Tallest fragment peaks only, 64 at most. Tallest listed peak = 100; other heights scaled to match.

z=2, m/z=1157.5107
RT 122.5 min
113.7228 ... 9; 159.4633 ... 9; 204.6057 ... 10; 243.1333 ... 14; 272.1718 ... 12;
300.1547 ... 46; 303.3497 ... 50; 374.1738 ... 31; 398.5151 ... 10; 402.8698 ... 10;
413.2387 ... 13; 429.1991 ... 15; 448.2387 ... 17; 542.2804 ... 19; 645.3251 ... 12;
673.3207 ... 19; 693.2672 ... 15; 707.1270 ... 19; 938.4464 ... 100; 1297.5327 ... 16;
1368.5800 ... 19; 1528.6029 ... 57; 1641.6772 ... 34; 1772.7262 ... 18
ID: LGELEMIC(cam)ADEDPTYESDVK, probability 90%
Modifications: carbamidomethylation on C8; Error: +1.7 ppm; Share of listed intensity explained: 77%; Cleavages seen: 9 of 19; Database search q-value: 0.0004; Precursor neutral mass: 2313.007 Da
Assigned peaks: 243.13 is int(EL); 300.15 is b3; 374.17 is int(LEM); 413.24 is b4; 429.20 is int(GELE); 448.24 is y4; 542.28 is b5; 645.33 is a6; 673.32 is b6; 693.27 is int(PTYESD); 938.45 is y8; 1297.53 is y11; 1368.58 is y12; 1528.60 is y13; 1641.68 is y14; 1772.73 is y15

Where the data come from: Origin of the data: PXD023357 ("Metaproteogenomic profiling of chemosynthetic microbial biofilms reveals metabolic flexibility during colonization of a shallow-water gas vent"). Sample details: organism: microbial mat metagenome (Epsilon- and Gammaproteobacteria); material: filamentous microbial biofilm; setting: shallow-water marine gas vent, about 3 m depth; extract: total protein, Laemmli buffer and urea, in-gel trypsin digest; method: label-free nanoLC-MS/MS, C18, Q Exactive HF, data-dependent acquisition. The peptides come from proteins digested with trypsin.